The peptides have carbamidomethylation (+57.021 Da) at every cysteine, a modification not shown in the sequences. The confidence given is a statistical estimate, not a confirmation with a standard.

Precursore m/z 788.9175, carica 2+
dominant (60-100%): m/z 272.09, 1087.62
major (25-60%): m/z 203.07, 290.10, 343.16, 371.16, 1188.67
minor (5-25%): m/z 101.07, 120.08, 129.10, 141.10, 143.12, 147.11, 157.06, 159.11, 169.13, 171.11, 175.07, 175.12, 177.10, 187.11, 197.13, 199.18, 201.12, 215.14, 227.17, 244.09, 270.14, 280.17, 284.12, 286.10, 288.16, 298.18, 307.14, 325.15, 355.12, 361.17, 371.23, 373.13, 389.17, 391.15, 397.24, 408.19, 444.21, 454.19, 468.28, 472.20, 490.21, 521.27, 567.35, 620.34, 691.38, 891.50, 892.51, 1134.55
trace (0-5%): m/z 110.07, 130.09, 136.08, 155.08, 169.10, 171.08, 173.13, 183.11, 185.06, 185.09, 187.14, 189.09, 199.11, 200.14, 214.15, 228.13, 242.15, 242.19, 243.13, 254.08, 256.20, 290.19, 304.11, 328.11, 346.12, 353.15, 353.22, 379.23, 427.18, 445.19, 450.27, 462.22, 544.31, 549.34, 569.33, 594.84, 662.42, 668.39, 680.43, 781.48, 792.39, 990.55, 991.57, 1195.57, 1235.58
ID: SDSVTPVTVAVITCK (0.99)
Formula: C67H117N17O24S | Precursor mass error: +1.7 ppm | Intensity explained: 71% | Backbone bonds with an ion: 11 of 14 | Source protein: Interleukin-36 gamma (IL36G, Q9NZH8) | Taxon: Homo sapiens | Neutral mass: 1575.820 Da | Residues whose order the peaks leave open: S1-D2, P6-V7, T8-V9
Peaks accounted for:
129.10 y1-H2O
130.09 y1-NH3
143.12 internal-VA-CO
147.11 y1
159.11 internal-SV-CO
169.10 internal-SV-H2O
169.13 internal-PV-CO
171.11 internal-VA
173.13 internal-VT-CO
175.07 a2
183.11 internal-VT-H2O
185.06 b2-H2O
187.11 internal-SV
187.14 internal-IT-CO
197.13 internal-PV
199.11 internal-TP
201.12 internal-VT
203.07 b2
215.14 internal-IT
270.14 internal-SVT-H2O
272.09 b3-H2O
280.17 internal-VTP-H2O
288.16 internal-SVT
290.10 b3
298.18 internal-VTP
307.14 y2
361.17 a4
371.16 b4-H2O
371.23 internal-VTVA
389.17 b4
397.24 internal-VTPV
408.19 y3
462.22 a5
468.28 internal-PVTVA
472.20 b5-H2O
490.21 b5
521.27 y4
544.31 y10^2
567.35 internal-PVTVAV
594.84 y11^2
620.34 y5
691.38 y6
891.50 y8
1087.62 y10
1188.67 y11

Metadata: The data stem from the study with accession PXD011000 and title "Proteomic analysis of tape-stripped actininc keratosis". The sample was sourced from Homo sapiens. Experimental condition: material: skin stratum corneum (tape strip); clinical group: actinic keratosis lesion. Proteins were digested with trypsin. Which instrument and fragmentation? Q Exactive and HCD.